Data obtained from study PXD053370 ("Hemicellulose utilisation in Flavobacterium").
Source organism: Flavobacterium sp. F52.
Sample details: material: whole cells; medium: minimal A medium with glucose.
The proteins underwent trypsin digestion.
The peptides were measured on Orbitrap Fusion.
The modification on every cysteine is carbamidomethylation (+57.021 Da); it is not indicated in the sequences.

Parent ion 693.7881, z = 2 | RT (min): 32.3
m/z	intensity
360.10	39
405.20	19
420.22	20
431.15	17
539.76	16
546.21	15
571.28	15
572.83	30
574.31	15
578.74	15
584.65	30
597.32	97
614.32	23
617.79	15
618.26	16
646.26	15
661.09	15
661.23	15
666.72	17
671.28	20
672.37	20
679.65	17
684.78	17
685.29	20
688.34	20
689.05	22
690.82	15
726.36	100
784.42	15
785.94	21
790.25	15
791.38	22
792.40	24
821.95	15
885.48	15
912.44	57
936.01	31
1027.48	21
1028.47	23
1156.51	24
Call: DDEDWETTFTK (near certain, 99%)
Elemental formula: C60H83N13O25 | Share of listed intensity explained: 39% | Bonds covered: 5 of 10 | Neutral mass: 1385.562 Da
Peak identities: 360.10 b3, 431.15 internal EDW, 597.32 y5, 684.78 precursor-18^2, 726.36 y6, 790.25 b6, 912.44 y7, 1027.48 y8, 1156.51 y9